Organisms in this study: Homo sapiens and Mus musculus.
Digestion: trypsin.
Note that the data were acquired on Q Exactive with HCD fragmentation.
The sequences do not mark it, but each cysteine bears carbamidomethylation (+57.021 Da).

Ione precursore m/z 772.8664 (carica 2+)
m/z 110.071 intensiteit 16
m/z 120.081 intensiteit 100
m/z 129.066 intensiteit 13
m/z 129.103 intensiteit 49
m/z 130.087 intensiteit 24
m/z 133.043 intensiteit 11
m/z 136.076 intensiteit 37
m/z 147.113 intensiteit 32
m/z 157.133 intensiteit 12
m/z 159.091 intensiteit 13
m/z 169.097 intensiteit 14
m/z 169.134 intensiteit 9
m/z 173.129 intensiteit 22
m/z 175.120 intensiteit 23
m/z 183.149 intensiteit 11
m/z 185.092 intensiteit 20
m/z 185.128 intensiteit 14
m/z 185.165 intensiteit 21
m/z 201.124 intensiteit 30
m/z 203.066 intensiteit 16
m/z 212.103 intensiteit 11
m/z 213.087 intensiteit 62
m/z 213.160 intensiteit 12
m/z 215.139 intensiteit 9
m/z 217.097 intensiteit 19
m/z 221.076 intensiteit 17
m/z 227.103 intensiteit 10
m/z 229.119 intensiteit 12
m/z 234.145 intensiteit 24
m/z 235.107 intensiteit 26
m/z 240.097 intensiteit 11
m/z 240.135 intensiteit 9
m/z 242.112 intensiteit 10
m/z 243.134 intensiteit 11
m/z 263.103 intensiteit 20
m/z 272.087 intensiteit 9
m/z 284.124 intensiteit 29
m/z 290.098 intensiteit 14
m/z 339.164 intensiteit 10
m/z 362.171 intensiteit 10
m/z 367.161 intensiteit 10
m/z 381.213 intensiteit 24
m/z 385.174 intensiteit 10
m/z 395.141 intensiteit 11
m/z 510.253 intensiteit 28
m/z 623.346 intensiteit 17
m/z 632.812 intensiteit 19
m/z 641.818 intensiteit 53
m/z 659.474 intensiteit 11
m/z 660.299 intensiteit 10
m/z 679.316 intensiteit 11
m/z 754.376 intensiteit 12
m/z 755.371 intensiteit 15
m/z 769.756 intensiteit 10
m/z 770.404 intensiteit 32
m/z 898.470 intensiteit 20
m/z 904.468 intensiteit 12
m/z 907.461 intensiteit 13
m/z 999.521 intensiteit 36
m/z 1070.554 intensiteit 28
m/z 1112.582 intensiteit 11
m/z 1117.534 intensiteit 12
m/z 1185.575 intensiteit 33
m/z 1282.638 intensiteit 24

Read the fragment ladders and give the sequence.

The precursor ion (m/z 772.8664, charge 2+) has a neutral mass of 1543.718 Da.

y ladder (C-terminus first), start = water + proton (19.018):
y1 147.113: +128.095 = K
y2 234.145: +87.032 = S
y3 381.213: +147.068 = F
y4 510.253: +129.040 = E
y5 623.346: +113.093 = L/I
y6 770.404: +147.058 = F
y7 898.470: +128.066 = Q
y8 999.521: +101.051 = T
y9 1070.554: +71.033 = A
y10 1185.575: +115.021 = D
y11 1282.638: +97.063 = P
End of the y ladder to MH+: 262.09 = a gap (could be D + F, or M + M, in either order)

So far the sequence reads <262.09>PDATQFLEFSK, with masses in place of the unread parts. L = Leu or Ile.

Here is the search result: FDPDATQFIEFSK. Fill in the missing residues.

- FD: calculated 262.095, observed 262.09
Calculated mass 1543.719 Da; observed 1543.718 Da.

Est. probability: 99%
Ions assigned: {"imm(F)": 120.081, "y1-H2O": 129.103, "y1-NH3": 130.087, "y1": 147.113, "internal DP-CO": 185.092, "internal DP": 213.087, "internal IE-CO": 215.139, "y2": 234.145, "a2": 235.107, "internal IE": 243.134, "b2": 263.103, "internal PDA": 284.124, "y3": 381.213, "internal PDAT": 385.174, "y4": 510.253, "y5": 623.346, "y11-H2O(2+)": 632.812, "y11(2+)": 641.818, "internal PDATQF": 660.299, "y6": 770.404, "y7": 898.470, "y8": 999.521, "y9": 1070.554, "y10": 1185.575, "y11": 1282.638}